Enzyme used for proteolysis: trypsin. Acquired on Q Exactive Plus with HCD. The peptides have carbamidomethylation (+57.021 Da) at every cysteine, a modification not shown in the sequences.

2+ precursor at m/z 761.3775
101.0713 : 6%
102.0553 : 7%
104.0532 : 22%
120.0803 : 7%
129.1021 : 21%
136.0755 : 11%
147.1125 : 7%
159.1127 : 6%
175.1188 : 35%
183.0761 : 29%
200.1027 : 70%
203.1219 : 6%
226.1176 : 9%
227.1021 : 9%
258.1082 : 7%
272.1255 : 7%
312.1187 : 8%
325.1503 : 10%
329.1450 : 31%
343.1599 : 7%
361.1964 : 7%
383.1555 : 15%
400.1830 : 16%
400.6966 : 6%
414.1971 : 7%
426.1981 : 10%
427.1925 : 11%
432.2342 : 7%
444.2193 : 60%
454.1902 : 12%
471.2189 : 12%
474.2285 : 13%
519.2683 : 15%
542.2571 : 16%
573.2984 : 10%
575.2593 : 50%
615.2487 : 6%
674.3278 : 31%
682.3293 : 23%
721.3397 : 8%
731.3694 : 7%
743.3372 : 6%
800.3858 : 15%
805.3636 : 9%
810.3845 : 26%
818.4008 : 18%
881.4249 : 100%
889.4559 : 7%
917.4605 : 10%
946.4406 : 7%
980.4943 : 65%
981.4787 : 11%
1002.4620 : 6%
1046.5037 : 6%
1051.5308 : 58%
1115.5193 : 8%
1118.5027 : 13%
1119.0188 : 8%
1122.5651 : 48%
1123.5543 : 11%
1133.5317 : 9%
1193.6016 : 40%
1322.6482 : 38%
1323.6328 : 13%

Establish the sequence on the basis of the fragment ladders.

Precursor neutral mass is 1520.740 Da (m/z 761.3775, charge state 2+).

From a start of water plus a proton (19.018), the y ions read from the C-terminal end:
y1 175.1188: +156.1010 = R
y2 361.1964: +186.0776 = W
y3 432.2342: +71.0378 = A
y4 519.2683: +87.0341 = S
y5 682.3293: +163.0610 = Y
y6 810.3845: +128.0552 = Q
y7 881.4249: +71.0404 = A
y8 980.4943: +99.0694 = V
y9 1051.5308: +71.0365 = A
y10 1122.5651: +71.0343 = A
y11 1193.6016: +71.0365 = A
y12 1322.6482: +129.0466 = E
From the final y ion to the full peptide (MH+): 199.10 = a gap that fits A + Q (order open)

b fragments, read from the N-terminus, starting with one proton (1.007):
b2 200.1027: +199.0954 = a gap that fits A + Q (order open)
b3 329.1450: +129.0423 = E
b4 400.1830: +71.0380 = A
b5 471.2189: +71.0359 = A
b6 542.2571: +71.0382 = A

Sequence with mass gaps: {199.0954}EAAAVAQYSAWR.

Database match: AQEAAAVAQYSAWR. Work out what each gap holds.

199.0954 = AQ (calculated 199.096)
Its calculated mass is 1520.737 Da, and the precursor gives 1520.740.

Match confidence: confident
What each peak is: 101.0713 -> imm(Q) | 102.0553 -> imm(E) | 136.0755 -> imm(Y) | 175.1188 -> y1 | 183.0761 -> b2-NH3 | 200.1027 -> b2 | 258.1082 -> int QE | 272.1255 -> int EAA | 312.1187 -> b3-NH3 | 329.1450 -> b3 | 343.1599 -> int EAAA | 361.1964 -> y2 | 383.1555 -> b4-NH3 | 400.1830 -> b4 | 432.2342 -> y3 | 454.1902 -> b5-NH3 | 471.2189 -> b5 | 519.2683 -> y4 | 542.2571 -> b6 | 682.3293 -> y5 | 810.3845 -> y6 | 881.4249 -> y7 | 980.4943 -> y8 | 1051.5308 -> y9 | 1122.5651 -> y10 | 1193.6016 -> y11 | 1322.6482 -> y12